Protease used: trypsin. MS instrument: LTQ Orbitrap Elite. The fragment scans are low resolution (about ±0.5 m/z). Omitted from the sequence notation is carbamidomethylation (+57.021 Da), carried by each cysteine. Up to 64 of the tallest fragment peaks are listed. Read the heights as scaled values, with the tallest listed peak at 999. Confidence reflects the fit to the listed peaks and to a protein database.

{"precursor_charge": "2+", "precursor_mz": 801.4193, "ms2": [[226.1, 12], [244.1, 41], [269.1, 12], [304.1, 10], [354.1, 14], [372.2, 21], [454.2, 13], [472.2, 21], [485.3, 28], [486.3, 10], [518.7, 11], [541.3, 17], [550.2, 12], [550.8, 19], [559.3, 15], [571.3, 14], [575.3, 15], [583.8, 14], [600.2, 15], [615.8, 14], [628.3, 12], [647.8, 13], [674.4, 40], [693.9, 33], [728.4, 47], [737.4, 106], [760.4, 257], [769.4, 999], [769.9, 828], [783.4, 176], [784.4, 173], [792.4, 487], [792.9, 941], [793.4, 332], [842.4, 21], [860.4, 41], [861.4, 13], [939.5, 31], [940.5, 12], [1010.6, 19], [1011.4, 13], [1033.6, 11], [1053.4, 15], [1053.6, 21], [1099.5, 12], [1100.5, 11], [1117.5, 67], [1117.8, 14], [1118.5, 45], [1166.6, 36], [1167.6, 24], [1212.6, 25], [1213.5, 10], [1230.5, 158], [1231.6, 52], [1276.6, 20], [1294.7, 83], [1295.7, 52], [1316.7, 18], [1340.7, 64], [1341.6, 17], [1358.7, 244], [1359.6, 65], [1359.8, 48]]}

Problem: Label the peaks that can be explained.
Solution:
y_2: 244.1
y_3: 372.2
y_4: 485.3
b_4: 472.2
b_7: 860.4
b_9: 1117.5
b_10: 1230.5
b_11: 1358.7
b_7-H2O: 842.4
b_10-H2O: 1212.6
b_11-H2O: 1340.7
parent-H2O 2+: 792.9
y_4 M+1: 486.3
b_7 M+1: 861.4
b_10 M+1: 1231.6
b_11 M+1: 1359.6

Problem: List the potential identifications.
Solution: ERGEQLM[Oxidation]QELKPK (99%)

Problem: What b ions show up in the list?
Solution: b4, b7, b9, b10 and b11.

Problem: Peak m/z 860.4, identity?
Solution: The annotation at m/z 860.4 is b_7, which stands for the first 7 residues (ERGEQLM), charge 1+.